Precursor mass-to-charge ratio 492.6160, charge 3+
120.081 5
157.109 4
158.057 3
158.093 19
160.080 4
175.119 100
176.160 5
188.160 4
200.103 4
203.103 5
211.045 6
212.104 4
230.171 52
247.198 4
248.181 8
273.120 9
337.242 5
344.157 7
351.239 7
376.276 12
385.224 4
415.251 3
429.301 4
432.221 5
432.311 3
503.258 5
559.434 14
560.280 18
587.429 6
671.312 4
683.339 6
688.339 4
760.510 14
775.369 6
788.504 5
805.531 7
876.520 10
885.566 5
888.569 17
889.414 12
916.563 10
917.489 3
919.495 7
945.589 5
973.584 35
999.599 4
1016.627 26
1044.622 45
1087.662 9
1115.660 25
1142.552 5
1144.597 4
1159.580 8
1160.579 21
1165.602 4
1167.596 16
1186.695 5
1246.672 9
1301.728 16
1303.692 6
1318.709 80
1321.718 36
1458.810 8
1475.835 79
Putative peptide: [+229.1629]-K[+229.1629]NSQGAAADR
Certainty: firm
Intensity explained: 64%
Cleavages seen: 9 of 9
Observed mass: 1474.826 Da
Identified fragments: 175.119 y_1 | 432.221 y_4 | 503.258 y_5 | 560.280 y_6 | 688.339 y_7 | 775.369 y_8 | 889.414 y_9 | 587.429 b_1 | 351.239 b_2(2+) | 788.504 b_3 | 916.563 b_4 | 973.584 b_5 | 1044.622 b_6 | 1115.660 b_7 | 1186.695 b_8 | 1301.728 b_9 | 157.109 y_1-H2O | 158.093 y_1-NH3 | 273.120 y_2-NH3 | 344.157 y_3-NH3 | 671.312 y_7-NH3 | 559.434 a_1 | 760.510 a_3 | 888.569 a_4 | 945.589 a_5 | 1016.627 a_6 | 1087.662 a_7 | 1475.835 prec | 200.103 internal GAA | 230.171 whole tag

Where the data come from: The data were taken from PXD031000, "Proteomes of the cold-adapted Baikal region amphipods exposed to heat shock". Sample conditions: organism: Eulimnogammarus verrucosus; material: whole body; mixed conditions: heat shock (24.6 °C, 24 h), control 6 °C before and after exposition, pooled reference. Digestion: trypsin. Instrument used: Q Exactive. Fragment m/z values are singly charged equivalents where a charge could be assigned, and as recorded otherwise.